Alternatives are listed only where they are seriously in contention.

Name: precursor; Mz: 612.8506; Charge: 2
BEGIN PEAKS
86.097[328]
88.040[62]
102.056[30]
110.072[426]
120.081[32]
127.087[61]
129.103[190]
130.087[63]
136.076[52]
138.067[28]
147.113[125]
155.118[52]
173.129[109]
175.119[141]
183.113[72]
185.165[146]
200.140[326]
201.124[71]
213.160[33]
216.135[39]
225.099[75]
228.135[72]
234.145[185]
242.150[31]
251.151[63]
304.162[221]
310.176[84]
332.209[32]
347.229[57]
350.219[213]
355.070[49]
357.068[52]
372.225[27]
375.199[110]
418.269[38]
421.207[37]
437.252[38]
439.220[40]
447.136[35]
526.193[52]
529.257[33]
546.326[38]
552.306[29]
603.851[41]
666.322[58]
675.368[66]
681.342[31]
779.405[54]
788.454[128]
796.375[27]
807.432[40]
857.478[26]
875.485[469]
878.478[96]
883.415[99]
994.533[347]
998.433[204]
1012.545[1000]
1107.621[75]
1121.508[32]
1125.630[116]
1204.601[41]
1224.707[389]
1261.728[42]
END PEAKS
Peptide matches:
- VLHSLEQALSK | firm, 99%
PTMs: none
Elemental formula: C54H93N15O17
Error: -0.6 ppm
Explained intensity: 65%
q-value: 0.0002
Assigned peaks: 147.113: y1, 234.145: y2, 347.229: y3, 418.269: y4, 546.326: y5, 675.368: y6, 788.454: y7, 875.485: y8, 1012.545: y9, 1125.630: y10, 213.160: b2, 350.219: b3, 437.252: b4, 807.432: b7, 878.478: b8, 129.103: y1-18, 130.087: y1-17, 216.135: y2-18, 857.478: y8-18, 994.533: y9-18, 1107.621: y10-18, 332.209: b3-18, 185.165: a2, 603.851: prec-18^2, 173.129: int(SL-28), 183.113: int(SL-18), 201.124: int(SL), 225.099: int(HS), 251.151: int(LH), 86.097: Imm-L/I, 102.056: Imm-E, 110.072: Imm-H

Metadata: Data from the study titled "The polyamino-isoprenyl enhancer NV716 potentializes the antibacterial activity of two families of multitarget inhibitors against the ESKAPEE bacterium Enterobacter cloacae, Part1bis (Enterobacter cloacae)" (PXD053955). The sample under study is from Enterobacter cloacae. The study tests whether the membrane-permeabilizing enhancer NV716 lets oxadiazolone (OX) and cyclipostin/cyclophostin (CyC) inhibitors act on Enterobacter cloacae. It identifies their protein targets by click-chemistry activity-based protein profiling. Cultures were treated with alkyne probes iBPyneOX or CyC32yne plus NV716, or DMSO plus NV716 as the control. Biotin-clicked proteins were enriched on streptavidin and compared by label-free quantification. Experimental condition: strain: ATCC 23355; material: cell lysate; extract: streptavidin enrichment of click-labelled proteins. The digestion used trypsin. The spectra were recorded on Q Exactive Plus. Charge deconvolution was applied to those fragments whose charge was readable.